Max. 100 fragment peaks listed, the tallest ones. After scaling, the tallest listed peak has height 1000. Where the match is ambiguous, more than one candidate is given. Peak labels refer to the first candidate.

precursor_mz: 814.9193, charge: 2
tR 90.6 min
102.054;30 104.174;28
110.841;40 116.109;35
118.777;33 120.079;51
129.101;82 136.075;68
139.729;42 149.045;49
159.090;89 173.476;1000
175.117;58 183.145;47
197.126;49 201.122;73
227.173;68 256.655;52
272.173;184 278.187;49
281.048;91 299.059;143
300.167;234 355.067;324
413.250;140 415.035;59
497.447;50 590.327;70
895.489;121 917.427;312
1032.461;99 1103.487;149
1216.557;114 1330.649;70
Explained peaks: 175.117: y1+ +R; 590.327: y6+; 917.427: y9+ +PDD; 1032.461: y10+ +D; 1103.487: y11+ +A; 1216.557: y12+ +L; 300.167: b2+ +WL; 413.250: b3+ +L; 272.173: a2+; 159.090: Imm-W
Putative IDs:
  WLLLADPDDLSSGAR	high
Precursor error: +2.1 ppm
Share of listed intensity explained: 35%
Cleavages seen: 7 of 14
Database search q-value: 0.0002

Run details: Organism(s): Labeo rohita. The sample: material: intestine tissue; treatment: vehicle (PBS injection); time: 48 hours post infection. Digestion of the proteins employed trypsin. Peptides were fragmented with HCD and the spectra were recorded on Orbitrap Fusion.